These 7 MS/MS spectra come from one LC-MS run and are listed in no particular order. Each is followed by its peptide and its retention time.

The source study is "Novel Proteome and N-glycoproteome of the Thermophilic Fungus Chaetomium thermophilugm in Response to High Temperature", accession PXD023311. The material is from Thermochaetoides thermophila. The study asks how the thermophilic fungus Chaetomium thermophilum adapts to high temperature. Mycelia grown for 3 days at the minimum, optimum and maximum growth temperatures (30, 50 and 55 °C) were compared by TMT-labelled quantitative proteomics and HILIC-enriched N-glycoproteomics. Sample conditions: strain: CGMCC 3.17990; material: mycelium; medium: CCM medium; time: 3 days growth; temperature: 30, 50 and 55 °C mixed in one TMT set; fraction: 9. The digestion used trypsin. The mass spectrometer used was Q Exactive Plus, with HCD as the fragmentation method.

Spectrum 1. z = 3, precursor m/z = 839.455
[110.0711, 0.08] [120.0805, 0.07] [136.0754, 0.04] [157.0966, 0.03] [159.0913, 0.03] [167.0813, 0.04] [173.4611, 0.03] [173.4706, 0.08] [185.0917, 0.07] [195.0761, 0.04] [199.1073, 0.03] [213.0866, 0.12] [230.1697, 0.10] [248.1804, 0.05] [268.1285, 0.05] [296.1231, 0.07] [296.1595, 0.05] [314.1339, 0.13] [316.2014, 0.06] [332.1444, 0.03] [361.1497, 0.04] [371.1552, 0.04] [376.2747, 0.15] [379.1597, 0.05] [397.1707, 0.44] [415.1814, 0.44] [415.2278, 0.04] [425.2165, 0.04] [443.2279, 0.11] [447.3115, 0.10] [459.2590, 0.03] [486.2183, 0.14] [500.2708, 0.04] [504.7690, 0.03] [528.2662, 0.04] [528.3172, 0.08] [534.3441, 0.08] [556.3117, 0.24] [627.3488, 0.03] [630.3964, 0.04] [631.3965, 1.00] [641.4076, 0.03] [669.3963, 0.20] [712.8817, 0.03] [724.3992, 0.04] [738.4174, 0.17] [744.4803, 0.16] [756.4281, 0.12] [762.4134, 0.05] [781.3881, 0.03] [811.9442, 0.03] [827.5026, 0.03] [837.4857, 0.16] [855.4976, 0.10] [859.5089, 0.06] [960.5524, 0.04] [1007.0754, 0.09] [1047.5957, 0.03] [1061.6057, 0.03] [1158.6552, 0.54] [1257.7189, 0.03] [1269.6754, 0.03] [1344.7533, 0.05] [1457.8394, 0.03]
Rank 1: [Acetyl]-STTTAPPTFIISVPTTDIPSAK[TMT6plex]
ID confidence: high, 90%
Close rivals: none found
Identified fragments: 376.2747 [y1]; 447.3115 [y2]; 534.3441 [y3]; 631.3965 [y4]; 316.2014 [y4 2+]; 744.4803 [y5]; 859.5089 [y6]; 960.5524 [y7]; 1061.6057 [y8]; 1158.6552 [y9]; 1257.7189 [y10]; 1344.7533 [y11]; 1457.8394 [y12]; 1007.0754 [y17 2+]; 332.1444 [b3]; 213.0866 [b2-H2O]; 314.1339 [b3-H2O]; 415.1814 [b4-H2O]; 486.2183 [b5-H2O]; 157.0966 [PS-CO internal]; 167.0813 [PS-H2O internal]; 185.0917 [PS internal]; 199.1073 [PT internal]; 296.1595 [PPT internal]; 443.2279 [PPTF internal]; 459.2590 [PTFI internal]; 528.2662 [PTTDI internal]; 556.3117 [PPTFI internal]; 669.3963 [PPTFII internal]; 120.0805 [immonium F]; 230.1697 [tag ion]
Retention time: 33.0 min

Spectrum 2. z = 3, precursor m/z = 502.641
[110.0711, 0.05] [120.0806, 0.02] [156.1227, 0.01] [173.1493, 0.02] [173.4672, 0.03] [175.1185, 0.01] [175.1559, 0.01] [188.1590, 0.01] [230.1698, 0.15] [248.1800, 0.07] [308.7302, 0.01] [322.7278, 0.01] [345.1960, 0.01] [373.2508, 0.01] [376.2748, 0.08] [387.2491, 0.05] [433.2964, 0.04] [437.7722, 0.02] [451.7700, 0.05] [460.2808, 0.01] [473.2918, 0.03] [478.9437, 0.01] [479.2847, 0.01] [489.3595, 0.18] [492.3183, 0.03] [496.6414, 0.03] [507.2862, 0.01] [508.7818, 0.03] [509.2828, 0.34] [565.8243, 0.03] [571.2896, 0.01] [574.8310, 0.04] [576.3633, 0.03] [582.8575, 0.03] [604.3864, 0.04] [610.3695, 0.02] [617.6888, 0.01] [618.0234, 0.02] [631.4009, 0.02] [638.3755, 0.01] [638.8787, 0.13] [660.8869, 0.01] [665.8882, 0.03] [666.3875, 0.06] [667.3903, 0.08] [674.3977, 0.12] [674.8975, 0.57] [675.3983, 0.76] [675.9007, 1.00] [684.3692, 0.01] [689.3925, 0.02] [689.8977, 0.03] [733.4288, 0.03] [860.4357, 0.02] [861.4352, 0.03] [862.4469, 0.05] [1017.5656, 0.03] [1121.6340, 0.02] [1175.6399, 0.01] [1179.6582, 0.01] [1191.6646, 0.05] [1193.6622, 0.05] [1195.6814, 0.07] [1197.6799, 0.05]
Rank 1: [TMT6plex]-GK[TMT6plex]EEDIK[TMT6plex]
ID confidence: very high, 99%
Close rivals: none found
Identified fragments: 376.2748 [y1]; 489.3595 [y2]; 604.3864 [y3]; 733.4288 [y4]; 610.3695 [y6 2+]; 322.7278 [b2 2+]; 387.2491 [b3 2+]; 451.7700 [b4 2+]; 1017.5656 [b5]; 509.2828 [b5 2+]; 565.8243 [b6 2+]; 496.6414 [parent-H2O 3+]; 230.1698 [tag ion]
Retention time: 11.2 min

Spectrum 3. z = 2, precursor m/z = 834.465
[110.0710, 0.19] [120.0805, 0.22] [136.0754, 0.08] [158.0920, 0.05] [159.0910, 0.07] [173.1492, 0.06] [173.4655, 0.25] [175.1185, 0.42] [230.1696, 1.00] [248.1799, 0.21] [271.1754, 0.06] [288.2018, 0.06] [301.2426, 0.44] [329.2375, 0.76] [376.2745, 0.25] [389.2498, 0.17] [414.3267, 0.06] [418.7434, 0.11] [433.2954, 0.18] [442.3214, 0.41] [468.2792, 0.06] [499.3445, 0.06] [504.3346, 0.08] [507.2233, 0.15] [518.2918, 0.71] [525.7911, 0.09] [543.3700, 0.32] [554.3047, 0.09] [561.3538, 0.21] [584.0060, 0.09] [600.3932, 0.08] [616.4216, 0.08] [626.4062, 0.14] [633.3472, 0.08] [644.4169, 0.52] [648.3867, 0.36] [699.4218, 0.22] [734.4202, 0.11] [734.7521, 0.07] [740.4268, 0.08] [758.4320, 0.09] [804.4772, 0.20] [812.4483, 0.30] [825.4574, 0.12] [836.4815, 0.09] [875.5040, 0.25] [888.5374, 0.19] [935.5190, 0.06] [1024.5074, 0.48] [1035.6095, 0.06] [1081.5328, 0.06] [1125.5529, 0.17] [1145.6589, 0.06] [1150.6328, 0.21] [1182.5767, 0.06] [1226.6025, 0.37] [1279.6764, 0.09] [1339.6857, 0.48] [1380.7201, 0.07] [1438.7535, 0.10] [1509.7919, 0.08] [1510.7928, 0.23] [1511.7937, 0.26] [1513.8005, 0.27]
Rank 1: [TMT6plex]-VLTTPFFDETIR
ID confidence: very high, 99%
Close rivals: none found
Identified fragments: 175.1185 [y1]; 288.2018 [y2]; 389.2498 [y3]; 518.2918 [y4]; 1024.5074 [y8]; 1125.5529 [y9]; 1226.6025 [y10]; 1339.6857 [y11]; 329.2375 [b1]; 442.3214 [b2]; 543.3700 [b3]; 644.4169 [b4]; 888.5374 [b6]; 1035.6095 [b7]; 1150.6328 [b8]; 1279.6764 [b9]; 1380.7201 [b10]; 158.0920 [y1-NH3]; 271.1754 [y2-NH3]; 626.4062 [b4-H2O]; 301.2426 [a1]; 414.3267 [a2]; 616.4216 [a4]; 825.4574 [parent-H2O 2+]; 507.2233 [PFFD internal]; 120.0805 [immonium F]; 230.1696 [tag ion]
Retention time: 32.3 min

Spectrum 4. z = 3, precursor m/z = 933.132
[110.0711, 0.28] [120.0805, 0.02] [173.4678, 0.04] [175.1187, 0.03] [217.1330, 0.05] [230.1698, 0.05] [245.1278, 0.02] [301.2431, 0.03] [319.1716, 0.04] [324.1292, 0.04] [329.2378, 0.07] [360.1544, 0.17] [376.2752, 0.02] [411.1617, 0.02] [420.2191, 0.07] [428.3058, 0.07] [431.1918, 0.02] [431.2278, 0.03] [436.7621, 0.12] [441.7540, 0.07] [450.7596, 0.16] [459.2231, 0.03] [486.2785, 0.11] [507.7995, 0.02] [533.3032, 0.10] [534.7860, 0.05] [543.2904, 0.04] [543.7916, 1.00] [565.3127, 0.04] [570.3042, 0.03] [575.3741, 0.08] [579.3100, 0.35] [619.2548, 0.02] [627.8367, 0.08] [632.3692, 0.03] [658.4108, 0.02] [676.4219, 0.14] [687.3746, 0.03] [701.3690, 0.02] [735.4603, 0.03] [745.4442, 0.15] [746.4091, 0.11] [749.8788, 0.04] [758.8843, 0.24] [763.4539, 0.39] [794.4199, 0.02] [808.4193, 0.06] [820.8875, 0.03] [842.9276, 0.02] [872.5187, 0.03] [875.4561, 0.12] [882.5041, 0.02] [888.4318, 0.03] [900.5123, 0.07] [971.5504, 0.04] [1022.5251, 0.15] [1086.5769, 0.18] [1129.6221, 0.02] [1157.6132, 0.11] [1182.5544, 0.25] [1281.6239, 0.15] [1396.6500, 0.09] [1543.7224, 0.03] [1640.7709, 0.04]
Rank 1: [TMT6plex]-VVFTSHADAPFDVC[Carbamidomethyl]FENVLTGSR
ID confidence: very high, 99%
Close rivals: none found
Identified fragments: 175.1187 [y1]; 319.1716 [y3]; 420.2191 [y4]; 533.3032 [y5]; 632.3692 [y6]; 746.4091 [y7]; 875.4561 [y8]; 1022.5251 [y9]; 1182.5544 [y10]; 1281.6239 [y11]; 1396.6500 [y12]; 1543.7224 [y13]; 1640.7709 [y14]; 820.8875 [y14 2+]; 329.2378 [b1]; 428.3058 [b2]; 575.3741 [b3]; 676.4219 [b4]; 763.4539 [b5]; 900.5123 [b6]; 450.7596 [b6 2+]; 971.5504 [b7]; 486.2785 [b7 2+]; 1086.5769 [b8]; 543.7916 [b8 2+]; 1157.6132 [b9]; 579.3100 [b9 2+]; 627.8367 [b10 2+]; 701.3690 [b11 2+]; 758.8843 [b12 2+]; 808.4193 [b13 2+]; 888.4318 [b14 2+]; 658.4108 [b4-H2O]; 745.4442 [b5-H2O]; 882.5041 [b6-H2O]; 441.7540 [b6-H2O 2+]; 534.7860 [b8-H2O 2+]; 570.3042 [b9-H2O 2+]; 749.8788 [b12-H2O 2+]; 301.2431 [a1]; 735.4603 [a5]; 872.5187 [a6]; 1129.6221 [a9]; 217.1330 [PF-CO internal]; 245.1278 [PF internal]; 324.1292 [HAD internal]; 360.1544 [PFD internal]; 411.1617 [SHAD internal]; 431.1918 [DAPF internal]; 459.2231 [PFDV internal]; 619.2548 [PFDVC[Carbamidomethyl] internal]; 110.0711 [immonium H]; 120.0805 [immonium F]; 230.1698 [tag ion]
Retention time: 32.5 min

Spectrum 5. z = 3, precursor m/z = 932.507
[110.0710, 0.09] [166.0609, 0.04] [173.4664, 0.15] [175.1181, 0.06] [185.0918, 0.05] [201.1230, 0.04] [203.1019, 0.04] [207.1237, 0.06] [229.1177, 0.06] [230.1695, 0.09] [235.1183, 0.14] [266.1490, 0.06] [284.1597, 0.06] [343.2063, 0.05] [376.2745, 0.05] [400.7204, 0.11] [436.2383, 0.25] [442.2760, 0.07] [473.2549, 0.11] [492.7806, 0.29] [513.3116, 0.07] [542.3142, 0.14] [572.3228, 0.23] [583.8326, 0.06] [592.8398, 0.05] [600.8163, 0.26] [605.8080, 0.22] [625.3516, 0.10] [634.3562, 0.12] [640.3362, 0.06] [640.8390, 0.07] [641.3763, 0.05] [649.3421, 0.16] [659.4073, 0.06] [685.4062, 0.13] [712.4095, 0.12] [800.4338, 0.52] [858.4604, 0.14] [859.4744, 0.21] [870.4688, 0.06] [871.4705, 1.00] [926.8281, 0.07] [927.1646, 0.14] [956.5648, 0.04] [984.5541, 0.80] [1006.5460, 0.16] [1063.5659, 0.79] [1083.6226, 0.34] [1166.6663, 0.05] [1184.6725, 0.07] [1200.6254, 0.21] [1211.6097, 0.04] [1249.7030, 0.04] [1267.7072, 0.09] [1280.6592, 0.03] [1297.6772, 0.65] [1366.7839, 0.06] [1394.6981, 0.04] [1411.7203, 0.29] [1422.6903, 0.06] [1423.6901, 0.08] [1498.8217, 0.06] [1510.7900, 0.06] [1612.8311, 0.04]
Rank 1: [TMT6plex]-NEVIDAIVTTVNPHGFFAQAGPLR
ID confidence: very high, 99%
Close rivals: none found
Identified fragments: 175.1181 [y1]; 442.2760 [y4]; 513.3116 [y5]; 641.3763 [y6]; 712.4095 [y7]; 859.4744 [y8]; 1006.5460 [y9]; 1063.5659 [y10]; 1200.6254 [y11]; 600.8163 [y11 2+]; 1297.6772 [y12]; 649.3421 [y12 2+]; 1411.7203 [y13]; 1510.7900 [y14]; 473.2549 [b2]; 572.3228 [b3]; 685.4062 [b4]; 800.4338 [b5]; 871.4705 [b6]; 984.5541 [b7]; 1083.6226 [b8]; 1184.6725 [b9]; 1498.8217 [b12]; 1280.6592 [y12-NH3]; 1394.6981 [y13-NH3]; 1166.6663 [b9-H2O]; 1267.7072 [b10-H2O]; 1366.7839 [b11-H2O]; 858.4604 [b14-NH3 2+]; 956.5648 [a7]; 926.8281 [parent-NH3 3+]; 185.0918 [TT-H2O internal]; 201.1230 [VT internal]; 203.1019 [TT internal]; 207.1237 [PH-CO internal]; 229.1177 [EV internal]; 235.1183 [PH internal]; 110.0710 [immonium H]; 230.1695 [tag ion]; 927.1646 [parent-NH3 3+ isotope]
Retention time: 34.2 min

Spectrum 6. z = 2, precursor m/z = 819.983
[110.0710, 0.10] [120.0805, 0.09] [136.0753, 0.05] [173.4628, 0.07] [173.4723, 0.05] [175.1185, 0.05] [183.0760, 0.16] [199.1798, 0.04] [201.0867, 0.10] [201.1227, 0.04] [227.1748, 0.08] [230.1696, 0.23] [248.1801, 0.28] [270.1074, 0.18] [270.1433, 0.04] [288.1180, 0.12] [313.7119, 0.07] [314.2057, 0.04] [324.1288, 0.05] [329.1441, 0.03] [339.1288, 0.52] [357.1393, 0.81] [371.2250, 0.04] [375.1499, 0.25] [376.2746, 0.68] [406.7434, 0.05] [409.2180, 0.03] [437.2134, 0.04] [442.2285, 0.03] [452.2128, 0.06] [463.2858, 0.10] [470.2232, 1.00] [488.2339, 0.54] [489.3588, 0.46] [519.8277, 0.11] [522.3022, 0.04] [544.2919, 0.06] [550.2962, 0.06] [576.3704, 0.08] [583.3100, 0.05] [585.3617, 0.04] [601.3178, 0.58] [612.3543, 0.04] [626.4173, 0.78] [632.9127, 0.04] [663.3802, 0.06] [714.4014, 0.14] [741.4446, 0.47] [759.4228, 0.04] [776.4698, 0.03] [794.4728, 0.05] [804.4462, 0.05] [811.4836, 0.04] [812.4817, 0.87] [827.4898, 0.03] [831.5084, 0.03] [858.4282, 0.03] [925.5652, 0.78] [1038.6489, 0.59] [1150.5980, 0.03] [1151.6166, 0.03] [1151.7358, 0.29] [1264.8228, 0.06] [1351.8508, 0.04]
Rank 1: [Acetyl]-SASSLLLLADHIK[TMT6plex]
ID confidence: very high, 99%
Close rivals: none found
Identified fragments: 376.2746 [y1]; 489.3588 [y2]; 626.4173 [y3]; 741.4446 [y4]; 812.4817 [y5]; 925.5652 [y6]; 463.2858 [y6 2+]; 1038.6489 [y7]; 519.8277 [y7 2+]; 1151.7358 [y8]; 576.3704 [y8 2+]; 1264.8228 [y9]; 632.9127 [y9 2+]; 1351.8508 [y10]; 201.0867 [b2]; 288.1180 [b3]; 375.1499 [b4]; 488.2339 [b5]; 601.3178 [b6]; 714.4014 [b7]; 827.4898 [b8]; 1150.5980 [b11]; 794.4728 [y5-H2O]; 183.0760 [b2-H2O]; 270.1074 [b3-H2O]; 357.1393 [b4-H2O]; 470.2232 [b5-H2O]; 583.3100 [b6-H2O]; 199.1798 [LL-CO internal]; 201.1227 [SL internal]; 227.1748 [LL internal]; 314.2057 [SLL internal]; 324.1288 [ADH internal]; 437.2134 [LADH internal]; 110.0710 [immonium H]; 230.1696 [tag ion]
Retention time: 33.6 min

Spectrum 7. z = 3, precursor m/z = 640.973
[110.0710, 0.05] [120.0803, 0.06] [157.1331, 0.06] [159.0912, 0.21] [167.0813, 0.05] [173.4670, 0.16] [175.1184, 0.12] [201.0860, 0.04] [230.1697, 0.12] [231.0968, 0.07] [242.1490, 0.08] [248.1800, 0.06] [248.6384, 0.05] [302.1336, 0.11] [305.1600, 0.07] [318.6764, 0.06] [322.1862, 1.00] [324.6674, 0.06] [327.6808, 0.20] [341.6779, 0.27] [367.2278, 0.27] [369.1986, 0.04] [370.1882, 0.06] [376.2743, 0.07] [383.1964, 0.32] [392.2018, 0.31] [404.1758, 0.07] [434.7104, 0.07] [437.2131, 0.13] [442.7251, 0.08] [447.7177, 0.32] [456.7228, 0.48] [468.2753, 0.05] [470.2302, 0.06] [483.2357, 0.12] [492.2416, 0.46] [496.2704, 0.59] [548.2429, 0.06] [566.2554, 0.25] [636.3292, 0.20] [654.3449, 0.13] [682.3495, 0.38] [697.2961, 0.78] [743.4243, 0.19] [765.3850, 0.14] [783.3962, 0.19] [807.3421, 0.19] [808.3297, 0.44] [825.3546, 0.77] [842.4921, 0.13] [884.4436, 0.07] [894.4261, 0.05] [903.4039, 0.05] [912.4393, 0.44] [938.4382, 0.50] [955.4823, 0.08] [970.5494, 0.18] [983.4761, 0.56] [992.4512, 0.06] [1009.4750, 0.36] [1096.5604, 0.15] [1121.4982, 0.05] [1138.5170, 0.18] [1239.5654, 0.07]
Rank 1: [TMT6plex]-HEWTEALQMEDFR
ID confidence: very high, 99%
Close rivals: none found
Identified fragments: 175.1184 [y1]; 322.1862 [y2]; 437.2131 [y3]; 566.2554 [y4]; 697.2961 [y5]; 825.3546 [y6]; 938.4382 [y7]; 1009.4750 [y8]; 1138.5170 [y9]; 1239.5654 [y10]; 367.2278 [b1]; 496.2704 [b2]; 248.6384 [b2 2+]; 682.3495 [b3]; 341.6779 [b3 2+]; 783.3962 [b4]; 392.2018 [b4 2+]; 912.4393 [b5]; 456.7228 [b5 2+]; 983.4761 [b6]; 492.2416 [b6 2+]; 1096.5604 [b7]; 305.1600 [y2-NH3]; 548.2429 [y4-H2O]; 807.3421 [y6-H2O]; 808.3297 [y6-NH3]; 404.1758 [y6-H2O 2+]; 992.4512 [y8-NH3]; 1121.4982 [y9-NH3]; 765.3850 [b4-H2O]; 383.1964 [b4-H2O 2+]; 894.4261 [b5-H2O]; 447.7177 [b5-H2O 2+]; 483.2357 [b6-H2O 2+]; 468.2753 [a2]; 884.4436 [a5]; 955.4823 [a6]; 201.0860 [EA internal]; 231.0968 [TE internal]; 242.1490 [LQ internal]; 302.1336 [TEA internal]; 110.0710 [immonium H]; 120.0803 [immonium F]; 159.0912 [immonium W]; 230.1697 [tag ion]
Retention time: 25.5 min